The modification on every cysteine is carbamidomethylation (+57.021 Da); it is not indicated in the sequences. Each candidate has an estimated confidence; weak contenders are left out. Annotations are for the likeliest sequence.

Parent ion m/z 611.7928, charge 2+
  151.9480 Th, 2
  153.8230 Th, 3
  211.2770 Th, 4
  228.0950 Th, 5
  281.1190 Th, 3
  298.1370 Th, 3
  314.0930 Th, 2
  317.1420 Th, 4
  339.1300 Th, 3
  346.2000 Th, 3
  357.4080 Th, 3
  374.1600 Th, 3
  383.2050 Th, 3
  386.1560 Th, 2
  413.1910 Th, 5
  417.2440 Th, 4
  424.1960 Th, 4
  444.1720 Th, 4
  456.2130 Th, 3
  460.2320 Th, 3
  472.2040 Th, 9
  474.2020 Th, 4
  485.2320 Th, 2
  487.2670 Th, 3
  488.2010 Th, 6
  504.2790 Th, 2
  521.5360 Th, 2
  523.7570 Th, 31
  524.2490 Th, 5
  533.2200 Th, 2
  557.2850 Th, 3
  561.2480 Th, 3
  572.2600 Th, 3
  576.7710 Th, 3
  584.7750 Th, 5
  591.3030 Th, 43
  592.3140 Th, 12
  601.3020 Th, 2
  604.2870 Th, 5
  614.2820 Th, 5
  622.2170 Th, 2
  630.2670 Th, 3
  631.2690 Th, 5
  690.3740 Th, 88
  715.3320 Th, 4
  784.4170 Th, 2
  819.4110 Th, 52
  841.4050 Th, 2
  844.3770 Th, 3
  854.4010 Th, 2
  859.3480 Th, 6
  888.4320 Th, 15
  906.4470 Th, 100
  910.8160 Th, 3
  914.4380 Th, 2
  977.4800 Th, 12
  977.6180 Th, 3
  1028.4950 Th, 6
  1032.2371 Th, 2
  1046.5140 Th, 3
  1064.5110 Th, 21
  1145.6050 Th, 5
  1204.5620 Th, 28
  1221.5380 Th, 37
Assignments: b3-H2O 228.0950, b4 317.1420, y3 346.2000, y4 417.2440, y5 504.2790, y11-H2O²⁺ 523.7570, y11-NH3²⁺ 524.2490, b6 533.2200, y6 591.3030, b7-H2O 614.2820, y7 690.3740, y8 819.4110, y9-H2O 888.4320, y9 906.4470, y10 977.4800, y11-H2O 1046.5140, y11 1064.5110
Possible identities: {"ASSASEVSSAQAK": "99%"}
Theoretical neutral mass: 1221.5837 Da
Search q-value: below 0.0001
Organism: Periconia digitata
Measured neutral mass: 1221.571 Da
Order not fixed by the main ion series: A1-S2, Q11-K13

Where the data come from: Species sampled: Periconia digitata. Conditions of this sample: strain: Y3 (CNCM I-4278); material: mycelium. Proteins were proteolysed with trypsin. The mass spectrometer was timsTOF Pro.